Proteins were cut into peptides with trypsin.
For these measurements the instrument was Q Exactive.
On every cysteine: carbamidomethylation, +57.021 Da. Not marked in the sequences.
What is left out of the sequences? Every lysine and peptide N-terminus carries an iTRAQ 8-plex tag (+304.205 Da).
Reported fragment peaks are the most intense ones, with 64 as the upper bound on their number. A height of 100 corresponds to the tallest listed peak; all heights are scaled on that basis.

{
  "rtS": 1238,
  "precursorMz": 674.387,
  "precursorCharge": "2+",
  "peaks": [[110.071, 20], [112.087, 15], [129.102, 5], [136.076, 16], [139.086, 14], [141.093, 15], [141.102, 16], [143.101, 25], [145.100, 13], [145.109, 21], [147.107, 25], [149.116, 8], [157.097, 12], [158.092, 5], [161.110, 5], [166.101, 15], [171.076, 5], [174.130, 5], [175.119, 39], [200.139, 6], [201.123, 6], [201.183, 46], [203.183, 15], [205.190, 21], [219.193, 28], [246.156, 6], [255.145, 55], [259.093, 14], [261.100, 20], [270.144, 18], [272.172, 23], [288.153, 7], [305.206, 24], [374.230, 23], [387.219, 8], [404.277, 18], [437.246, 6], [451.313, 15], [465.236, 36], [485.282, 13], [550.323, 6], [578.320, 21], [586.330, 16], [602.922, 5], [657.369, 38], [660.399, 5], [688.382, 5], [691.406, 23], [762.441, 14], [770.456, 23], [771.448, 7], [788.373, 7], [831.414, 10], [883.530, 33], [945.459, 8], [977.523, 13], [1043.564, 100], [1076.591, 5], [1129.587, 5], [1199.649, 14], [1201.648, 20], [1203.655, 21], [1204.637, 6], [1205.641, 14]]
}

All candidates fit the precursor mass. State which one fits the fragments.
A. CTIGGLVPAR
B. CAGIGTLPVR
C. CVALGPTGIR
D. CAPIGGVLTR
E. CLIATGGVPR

E fits best.

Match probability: 0.99
Labelled peaks: 255.145 is y2-NH3, 175.119 is y1, 657.369 is y7, 465.236 is b1, 883.530 is y9, 770.456 is y8, 691.406 is b3, 272.172 is y2, 578.320 is b2, 586.330 is y6, 112.087 is immonium R-NH3, 762.441 is b4, 485.282 is y5, 977.523 is b7, 437.246 is a1, 550.323 is a2, 1076.591 is b8, 158.092 is y1-NH3